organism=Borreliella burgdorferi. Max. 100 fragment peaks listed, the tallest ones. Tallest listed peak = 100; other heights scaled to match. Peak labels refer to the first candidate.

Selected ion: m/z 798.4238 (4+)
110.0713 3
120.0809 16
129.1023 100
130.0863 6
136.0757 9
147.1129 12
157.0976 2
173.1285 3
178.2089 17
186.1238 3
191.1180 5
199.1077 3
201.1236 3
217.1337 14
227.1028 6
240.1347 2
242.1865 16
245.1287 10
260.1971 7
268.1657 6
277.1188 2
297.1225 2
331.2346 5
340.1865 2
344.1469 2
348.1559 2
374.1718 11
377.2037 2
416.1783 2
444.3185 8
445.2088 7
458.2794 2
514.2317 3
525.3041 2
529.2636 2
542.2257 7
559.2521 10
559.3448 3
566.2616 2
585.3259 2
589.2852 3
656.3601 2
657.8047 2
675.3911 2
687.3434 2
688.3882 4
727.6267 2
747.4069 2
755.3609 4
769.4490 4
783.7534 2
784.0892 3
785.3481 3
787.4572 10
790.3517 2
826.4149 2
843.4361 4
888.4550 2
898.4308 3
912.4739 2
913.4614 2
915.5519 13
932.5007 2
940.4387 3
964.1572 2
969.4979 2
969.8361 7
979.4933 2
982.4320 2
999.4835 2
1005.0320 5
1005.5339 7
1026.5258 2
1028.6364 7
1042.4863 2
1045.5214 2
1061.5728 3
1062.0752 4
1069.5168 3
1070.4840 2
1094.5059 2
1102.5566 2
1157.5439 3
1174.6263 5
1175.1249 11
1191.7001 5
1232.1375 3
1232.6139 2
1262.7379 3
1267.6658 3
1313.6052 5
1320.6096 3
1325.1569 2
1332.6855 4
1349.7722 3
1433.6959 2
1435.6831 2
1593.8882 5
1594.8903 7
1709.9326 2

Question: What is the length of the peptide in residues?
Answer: 28 residues in total.

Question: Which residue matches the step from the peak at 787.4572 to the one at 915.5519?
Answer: Observed difference: 128.0947. Matching residue: lysine (K). Residue mass: 128.0950.

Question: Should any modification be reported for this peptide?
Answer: Yes; acetylation on the N-terminus and deamidation on N7.

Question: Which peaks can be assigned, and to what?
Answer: y1 +K at 147.1129 | y2 +L at 260.1971 | y3 +A at 331.2346 | y4 +L at 444.3185 | y5 +D at 559.3448 | y6 +E at 688.3882 | y7 +V at 787.4572 | y8 +K at 915.5519 | y8++ at 458.2794 | y9 +I at 1028.6364 | y10 +Y at 1191.7001 | y11 +A at 1262.7379 | y12 +S at 1349.7722 | y12++ at 675.3911 | y14 +PF at 1593.8882 | y16++ +DD at 912.4739 | y18++ +GK at 1005.0320 | y19++ +L at 1061.5728 | y21++ +PE at 1174.6263 | y22++ +N[+0.9840] at 1232.1375 | y23++ +A at 1267.6658 | y24+++ +E at 888.4550 | y26+++ +PF at 969.8361 | y26++++ at 727.6267 | b9 at 1069.5168 | y1-H2O at 129.1023 | y1-NH3 at 130.0863 | y2-H2O at 242.1865 | y7-H2O at 769.4490 | int(PEL) at 340.1865 | int(VED) at 344.1469 | int(FEA) at 348.1559 | int(PFE) at 374.1718 | int(GKDD) at 416.1783 | int(PFEA) at 445.2088 | int(PELGK) at 525.3041 | int(PFSAY) at 566.2616 | immonium F at 120.0809 | immonium Y at 136.0757 | y18++ isotope at 1005.5339 | y19++ isotope at 1062.0752 | y21++ isotope at 1175.1249 | y14 isotope at 1594.8903

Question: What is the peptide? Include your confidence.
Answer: [+42.0106]-LKPFEAN[+0.9840]PELGKDDPFSAYIKVEDLALK
Match confidence: near certain
Alternatives: -